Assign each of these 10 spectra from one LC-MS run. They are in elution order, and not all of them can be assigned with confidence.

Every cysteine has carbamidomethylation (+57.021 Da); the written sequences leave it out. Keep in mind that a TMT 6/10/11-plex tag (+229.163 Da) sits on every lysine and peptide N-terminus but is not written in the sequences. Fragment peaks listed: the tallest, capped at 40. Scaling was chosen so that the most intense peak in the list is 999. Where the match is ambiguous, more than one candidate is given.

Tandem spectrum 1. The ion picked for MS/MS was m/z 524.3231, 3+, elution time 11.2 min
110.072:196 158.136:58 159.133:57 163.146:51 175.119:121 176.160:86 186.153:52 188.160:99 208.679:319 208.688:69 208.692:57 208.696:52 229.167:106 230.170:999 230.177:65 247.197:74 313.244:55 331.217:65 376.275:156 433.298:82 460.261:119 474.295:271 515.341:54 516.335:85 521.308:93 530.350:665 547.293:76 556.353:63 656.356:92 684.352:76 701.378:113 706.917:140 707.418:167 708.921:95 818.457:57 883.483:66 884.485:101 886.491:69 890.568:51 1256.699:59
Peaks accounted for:
376.275	y1
433.298	y2
530.350	y3
556.353	y6^2
331.217	b1
460.261	b2
547.293	b3
684.352	b4
521.308	b5^2
656.356	a4
110.072	H immonium
230.170	cleaved tag
Proposed sequence: TESHKPGK
Conf.: 99%
Molecular formula: C61[13C]12H122N15[15N]3O19; Intensity explained: 50%; Cleavages seen: 7 of 7; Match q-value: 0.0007; Protein match: Histone H2A type 2-B (H2AC21, Q8IUE6); Location: 121-128; Taxon: Homo sapiens

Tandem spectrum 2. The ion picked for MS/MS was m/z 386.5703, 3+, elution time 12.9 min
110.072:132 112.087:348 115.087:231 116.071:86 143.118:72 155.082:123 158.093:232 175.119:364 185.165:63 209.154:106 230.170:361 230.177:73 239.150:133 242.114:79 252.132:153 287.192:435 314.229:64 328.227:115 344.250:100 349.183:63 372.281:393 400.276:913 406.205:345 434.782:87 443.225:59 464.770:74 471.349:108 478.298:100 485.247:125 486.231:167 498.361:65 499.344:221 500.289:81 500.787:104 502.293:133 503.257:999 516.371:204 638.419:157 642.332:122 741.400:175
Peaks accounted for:
175.119	y1
349.183	y3
406.205	y4
503.257	y5
252.132	y5^2
287.192	b1
400.276	b2
499.344	b3
328.227	b4^2
158.093	y1-NH3
485.247	y5-H2O
486.231	y5-NH3
642.332	y6-NH3
741.400	y7-NH3
638.419	b4-NH3
372.281	a2
471.349	a3
155.082	internal PG
242.114	internal PGS
112.087	R-NH3 immonium
230.170	cleaved tag
Proposed sequence: GLVRPGSSR
Conf.: 99%
Molecular formula: C46[13C]4H89N16[15N]O14; Intensity explained: 75%; Cleavages seen: 7 of 8; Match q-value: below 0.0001; Protein match: YLP motif-containing protein 1 (YLPM1, P49750); Location: 1082-1090; Taxon: Homo sapiens

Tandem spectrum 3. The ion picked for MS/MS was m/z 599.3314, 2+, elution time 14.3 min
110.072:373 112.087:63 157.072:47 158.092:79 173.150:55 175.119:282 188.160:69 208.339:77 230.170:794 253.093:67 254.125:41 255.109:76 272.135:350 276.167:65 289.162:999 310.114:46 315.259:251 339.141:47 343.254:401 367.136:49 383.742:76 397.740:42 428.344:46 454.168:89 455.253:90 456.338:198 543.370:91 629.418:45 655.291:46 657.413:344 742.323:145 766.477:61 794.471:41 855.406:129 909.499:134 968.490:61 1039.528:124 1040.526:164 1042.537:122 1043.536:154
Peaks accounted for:
175.119	y1
289.162	y2
655.291	y6
742.323	y7
855.406	y8
343.254	b1
456.338	b2
543.370	b3
657.413	b5
794.471	b6
397.740	b6^2
909.499	b7
455.253	b7^2
158.092	y1-NH3
272.135	y2-NH3
315.259	a1
428.344	a2
629.418	a5
766.477	a6
253.093	internal HD
310.114	internal GHD
339.141	internal SGGH
367.136	internal HDN
110.072	H immonium
112.087	R-NH3 immonium
230.170	cleaved tag
Proposed sequence: LISGGHDNR
Conf.: 99%
Molecular formula: C47[13C]4H85N16[15N]O16; Intensity explained: 81%; Cleavages seen: 7 of 8; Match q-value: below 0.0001; Protein match: WD repeat-containing protein 43 (WDR43, Q15061); Location: 120-128; Taxon: Homo sapiens

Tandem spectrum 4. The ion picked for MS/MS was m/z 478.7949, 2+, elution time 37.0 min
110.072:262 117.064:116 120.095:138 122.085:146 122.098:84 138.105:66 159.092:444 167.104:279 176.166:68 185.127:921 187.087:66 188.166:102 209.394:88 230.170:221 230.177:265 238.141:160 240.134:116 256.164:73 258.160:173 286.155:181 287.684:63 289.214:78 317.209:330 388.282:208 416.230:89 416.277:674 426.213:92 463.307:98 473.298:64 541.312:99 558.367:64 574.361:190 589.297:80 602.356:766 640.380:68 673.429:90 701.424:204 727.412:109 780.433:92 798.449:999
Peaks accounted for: none made
Proposed sequence: no peptide assigned

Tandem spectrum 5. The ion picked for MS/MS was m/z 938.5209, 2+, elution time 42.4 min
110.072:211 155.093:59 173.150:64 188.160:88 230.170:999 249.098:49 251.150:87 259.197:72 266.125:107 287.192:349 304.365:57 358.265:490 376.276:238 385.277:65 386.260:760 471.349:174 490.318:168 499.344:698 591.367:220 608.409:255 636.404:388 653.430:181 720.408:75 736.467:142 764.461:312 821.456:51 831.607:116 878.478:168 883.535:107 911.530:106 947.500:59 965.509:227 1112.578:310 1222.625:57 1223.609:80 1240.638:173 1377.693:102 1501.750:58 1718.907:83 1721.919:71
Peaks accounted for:
376.276	y1
490.318	y2
591.367	y3
720.408	y4
821.456	y5
878.478	y6
965.509	y7
1112.578	y8
1240.638	y9
1377.693	y10
287.192	b1
386.260	b2
499.344	b3
636.404	b4
764.461	b5
911.530	b6
947.500	y7-H2O
1222.625	y9-H2O
1223.609	y9-NH3
259.197	a1
358.265	a2
471.349	a3
608.409	a4
736.467	a5
883.535	a6
251.150	internal LH
266.125	internal HQ
110.072	H immonium
230.170	cleaved tag
Proposed sequence: GVLHQFSGTETNK
Conf.: 99%
Molecular formula: C77[13C]8H136N20[15N]2O25; Intensity explained: 89%; Cleavages seen: 12 of 12; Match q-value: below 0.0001; Protein match: Adenylate kinase 4, mitochondrial (AK4, P27144); Location: 189-201; Taxon: Homo sapiens

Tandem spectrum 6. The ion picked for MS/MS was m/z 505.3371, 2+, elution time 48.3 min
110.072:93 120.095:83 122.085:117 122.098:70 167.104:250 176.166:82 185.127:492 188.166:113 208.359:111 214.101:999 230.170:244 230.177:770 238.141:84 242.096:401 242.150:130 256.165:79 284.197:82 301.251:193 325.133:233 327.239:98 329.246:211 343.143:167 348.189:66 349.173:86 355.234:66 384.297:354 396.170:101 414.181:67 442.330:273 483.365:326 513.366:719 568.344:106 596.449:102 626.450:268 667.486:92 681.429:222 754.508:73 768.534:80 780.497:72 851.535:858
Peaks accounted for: none made
Proposed sequence: none found

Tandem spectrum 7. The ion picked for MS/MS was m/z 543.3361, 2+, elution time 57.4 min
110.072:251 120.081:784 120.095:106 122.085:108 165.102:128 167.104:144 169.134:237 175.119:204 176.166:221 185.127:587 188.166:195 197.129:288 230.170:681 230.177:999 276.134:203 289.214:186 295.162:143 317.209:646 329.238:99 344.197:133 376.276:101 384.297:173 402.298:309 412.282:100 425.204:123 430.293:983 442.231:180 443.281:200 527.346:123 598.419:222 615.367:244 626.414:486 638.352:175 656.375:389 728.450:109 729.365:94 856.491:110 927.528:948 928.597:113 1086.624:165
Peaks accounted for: none made
Proposed sequence: no reliable match

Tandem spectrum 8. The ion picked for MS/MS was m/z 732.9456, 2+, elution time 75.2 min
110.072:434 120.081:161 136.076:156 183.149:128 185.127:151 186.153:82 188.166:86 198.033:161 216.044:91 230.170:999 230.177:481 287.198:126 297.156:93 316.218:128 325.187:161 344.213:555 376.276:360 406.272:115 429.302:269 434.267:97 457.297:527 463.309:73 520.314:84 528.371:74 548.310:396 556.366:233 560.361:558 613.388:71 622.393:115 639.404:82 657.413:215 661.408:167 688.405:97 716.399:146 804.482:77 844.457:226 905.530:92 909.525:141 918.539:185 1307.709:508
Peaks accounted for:
376.276	y1
463.309	y2
560.361	y3
661.408	y4
909.525	y6
344.213	b1
457.297	b2
556.366	b3
657.413	b4
804.482	b5
905.530	b6
639.404	b4-H2O
316.218	a1
429.302	a2
528.371	a3
120.081	F immonium
230.170	cleaved tag
Proposed sequence: NLVTFTPSK
Conf.: 99%
Molecular formula: C62[13C]8H115N13[15N]2O18; Intensity explained: 53%; Cleavages seen: 8 of 8; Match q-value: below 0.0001; Protein match: Dedicator of cytokinesis protein 5 (DOCK5, Q9H7D0); Location: 605-613; Taxon: Homo sapiens

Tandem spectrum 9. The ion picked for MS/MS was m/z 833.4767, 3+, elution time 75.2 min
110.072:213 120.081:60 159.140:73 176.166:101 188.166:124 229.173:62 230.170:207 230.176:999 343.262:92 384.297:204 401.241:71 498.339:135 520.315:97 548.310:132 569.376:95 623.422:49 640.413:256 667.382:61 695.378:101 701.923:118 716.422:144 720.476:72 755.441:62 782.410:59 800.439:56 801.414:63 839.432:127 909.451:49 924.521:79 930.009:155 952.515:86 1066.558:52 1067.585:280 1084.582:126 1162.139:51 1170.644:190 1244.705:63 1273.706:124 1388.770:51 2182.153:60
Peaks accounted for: none made
Proposed sequence: none found

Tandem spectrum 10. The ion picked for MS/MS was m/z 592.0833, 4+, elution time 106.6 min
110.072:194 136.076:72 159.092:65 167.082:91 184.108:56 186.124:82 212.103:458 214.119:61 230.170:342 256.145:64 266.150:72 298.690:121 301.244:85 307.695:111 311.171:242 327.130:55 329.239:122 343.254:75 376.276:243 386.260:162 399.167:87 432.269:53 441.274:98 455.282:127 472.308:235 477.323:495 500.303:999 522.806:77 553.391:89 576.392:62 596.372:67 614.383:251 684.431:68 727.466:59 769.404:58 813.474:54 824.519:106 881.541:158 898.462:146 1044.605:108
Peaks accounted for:
376.276	y1
477.323	y2
614.383	y3
307.695	y3^2
727.466	y4
824.519	y5
881.541	y6
441.274	y6^2
1044.605	y7
522.806	y7^2
329.239	b1
386.260	b2
500.303	b3
898.462	b6
596.372	y3-H2O
298.690	y3-H2O^2
432.269	y6-H2O^2
301.244	a1
472.308	a3
184.108	internal NP-CO
186.124	internal NV-CO
212.103	internal NP
214.119	internal NV
311.171	internal PNV
327.130	internal DPN
399.167	internal PWD
110.072	H immonium
136.076	Y immonium
159.092	W immonium
230.170	cleaved tag
Proposed sequence: VGNPWDPNVLYGPLHTK
Conf.: 99%
Molecular formula: C105[13C]8H171N25[15N]2O28; Intensity explained: 88%; Cleavages seen: 11 of 16; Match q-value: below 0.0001; Protein match: Alpha-aminoadipic semialdehyde dehydrogenase (ALDH7A1, P49419); Location: 359-375; Taxon: Homo sapiens

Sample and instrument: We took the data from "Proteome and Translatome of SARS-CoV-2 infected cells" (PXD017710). Species sampled: Homo sapiens. Sample details: run type: fraction series; material: cells; fraction: 7. The enzyme used for digestion was trypsin. Precursors were fragmented using HCD; instrument: Q Exactive HF.